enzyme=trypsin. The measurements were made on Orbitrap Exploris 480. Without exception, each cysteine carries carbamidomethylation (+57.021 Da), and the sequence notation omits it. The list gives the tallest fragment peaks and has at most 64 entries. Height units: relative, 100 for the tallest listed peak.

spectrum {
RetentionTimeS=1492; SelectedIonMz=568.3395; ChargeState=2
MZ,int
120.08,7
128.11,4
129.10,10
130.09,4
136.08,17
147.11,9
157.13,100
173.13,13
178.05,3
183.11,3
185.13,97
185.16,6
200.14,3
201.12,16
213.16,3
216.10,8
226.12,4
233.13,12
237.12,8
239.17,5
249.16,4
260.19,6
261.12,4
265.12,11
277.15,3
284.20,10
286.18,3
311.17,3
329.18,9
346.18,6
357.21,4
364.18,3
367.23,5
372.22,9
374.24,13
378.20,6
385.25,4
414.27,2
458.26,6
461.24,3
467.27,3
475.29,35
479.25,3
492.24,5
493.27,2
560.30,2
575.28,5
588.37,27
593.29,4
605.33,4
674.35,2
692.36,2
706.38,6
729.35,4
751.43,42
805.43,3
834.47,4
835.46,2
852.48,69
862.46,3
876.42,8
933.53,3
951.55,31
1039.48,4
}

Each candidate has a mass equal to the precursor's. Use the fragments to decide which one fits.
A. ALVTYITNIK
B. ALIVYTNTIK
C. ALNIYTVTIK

Chosen: A (ALVTYITNIK). Per candidate, the matched b and y ions number 11 for A, 5 for B and 4 for C.

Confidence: 99%
Peaks accounted for:
y1-H2O: 129.10
y1-NH3: 130.09
immonium Y: 136.08
y1: 147.11
a2: 157.13
internal-VT-CO: 173.13
internal-VT-H2O: 183.11
b2: 185.13
internal-LV-CO: 185.16
internal-VT: 201.12
internal-LV: 213.16
internal-TN: 216.10
internal-TY-CO: 237.12
internal-YI-CO: 249.16
y2: 260.19
internal-TY: 265.12
internal-YI: 277.15
b3: 284.20
y5-NH3^2+: 286.18
internal-ITN-H2O: 311.17
internal-ITN: 329.18
internal-VTY-H2O: 346.18
y3-NH3: 357.21
internal-VTY: 364.18
b4-H2O: 367.23
y3: 374.24
internal-TYI: 378.20
b4: 385.25
y4-NH3: 458.26
y8-H2O^2+: 467.27
y4: 475.29
internal-TYIT: 479.25
internal-YITN: 492.24
y5: 588.37
y6: 751.43
y7-H2O: 834.47
y7-NH3: 835.46
y7: 852.48
y8-H2O: 933.53
y8: 951.55